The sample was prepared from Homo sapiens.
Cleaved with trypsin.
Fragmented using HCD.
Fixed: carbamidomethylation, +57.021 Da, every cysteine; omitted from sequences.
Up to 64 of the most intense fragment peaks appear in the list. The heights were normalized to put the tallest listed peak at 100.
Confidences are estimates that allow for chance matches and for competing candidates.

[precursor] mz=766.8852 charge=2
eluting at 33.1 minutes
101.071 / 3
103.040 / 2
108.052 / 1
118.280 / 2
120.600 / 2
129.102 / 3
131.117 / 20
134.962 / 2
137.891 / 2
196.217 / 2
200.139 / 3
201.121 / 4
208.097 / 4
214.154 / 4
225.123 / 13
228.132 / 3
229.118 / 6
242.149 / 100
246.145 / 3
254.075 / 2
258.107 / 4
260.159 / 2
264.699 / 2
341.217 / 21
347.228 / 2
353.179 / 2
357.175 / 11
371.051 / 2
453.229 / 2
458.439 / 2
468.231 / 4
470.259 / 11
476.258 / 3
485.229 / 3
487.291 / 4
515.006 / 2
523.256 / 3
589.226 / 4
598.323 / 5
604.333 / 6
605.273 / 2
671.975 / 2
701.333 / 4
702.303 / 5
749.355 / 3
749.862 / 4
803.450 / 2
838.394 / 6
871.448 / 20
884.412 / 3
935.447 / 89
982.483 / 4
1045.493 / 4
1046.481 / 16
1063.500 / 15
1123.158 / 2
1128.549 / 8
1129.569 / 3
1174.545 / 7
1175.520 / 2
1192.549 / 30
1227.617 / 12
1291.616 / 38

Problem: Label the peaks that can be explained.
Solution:
y3 347.228
y5 604.333
y7 838.394
y8 935.447
y8++ 468.231
y9 1063.500
y10 1192.549
y11 1291.616
b2 242.149
b3 341.217
b4 470.259
b5 598.323
y1-H2O 129.102
y8-CH4SO 871.448
y9-H2O 1045.493
y9-NH3 1046.481
y9-H2O++ 523.256
y10-CH4SO 1128.549
y10-H2O 1174.545
y10-NH3 1175.520
y11-CH4SO 1227.617
y12-H2O++ 701.333
b2-NH3 225.123
b4-NH3 453.229
a2 214.154
int QV-CO 200.139
int LS 201.121
int QV 228.132
int VE 229.118
int EQ 258.107
int QVE 357.175
int PSM(+15.99)QE 589.226
imm Q 101.071

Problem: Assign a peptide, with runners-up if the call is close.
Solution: LQVEQPSM(+15.99)QELSK [99%]

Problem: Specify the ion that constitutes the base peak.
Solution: For m/z 242.149, the assignment is b2: the first 2 residues (LQ), charge 1+.

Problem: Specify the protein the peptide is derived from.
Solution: Nesprin-1 (SYNE1, Q8NF91), residues 6550 to 6562.

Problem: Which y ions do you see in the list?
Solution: y3, y5, y7, y8, y9, y10 and y11.